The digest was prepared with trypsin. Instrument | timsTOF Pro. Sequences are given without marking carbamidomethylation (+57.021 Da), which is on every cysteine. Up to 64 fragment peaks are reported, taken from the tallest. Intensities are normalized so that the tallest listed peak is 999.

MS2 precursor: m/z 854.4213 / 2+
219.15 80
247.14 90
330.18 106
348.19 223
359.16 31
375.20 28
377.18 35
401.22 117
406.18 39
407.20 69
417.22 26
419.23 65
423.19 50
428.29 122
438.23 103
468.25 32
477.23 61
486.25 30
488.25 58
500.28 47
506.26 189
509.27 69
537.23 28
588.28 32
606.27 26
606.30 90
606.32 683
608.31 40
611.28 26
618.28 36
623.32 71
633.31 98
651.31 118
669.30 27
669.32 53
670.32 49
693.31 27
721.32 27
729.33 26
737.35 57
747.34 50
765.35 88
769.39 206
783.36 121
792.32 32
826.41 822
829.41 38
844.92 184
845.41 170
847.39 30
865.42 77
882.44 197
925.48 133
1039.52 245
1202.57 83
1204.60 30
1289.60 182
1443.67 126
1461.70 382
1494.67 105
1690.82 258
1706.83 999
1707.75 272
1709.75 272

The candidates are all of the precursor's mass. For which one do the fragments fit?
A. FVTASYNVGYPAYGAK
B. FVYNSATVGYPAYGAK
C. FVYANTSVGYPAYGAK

A
The matched b and y ions number 17 for A, 11 for B and 10 for C.

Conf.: 0.99
Peak assignments: y8+ at 826.41, y6+ at 606.32, y14+ at 1461.70, y10+ at 1039.52, b3+ at 348.19, y7+ at 769.39, b8+ at 882.44, b5+ at 506.26, y12+ at 1289.60, precursor-H2O++ at 845.41, y9+ at 925.48, y14-H2O+ at 1443.67, b7+ at 783.36, b6-H2O+ at 651.31, b4-H2O+ at 401.22, b3-H2O+ at 330.18, y4+ at 438.23, b2+ at 247.14, b7-H2O+ at 765.35, y11+ at 1202.57, a2+ at 219.15, b8-NH3+ at 865.42, y5+ at 509.27, b4+ at 419.23, b5-H2O+ at 488.25, b6+ at 669.32, internal-TASY at 423.19, internal-YNV at 377.18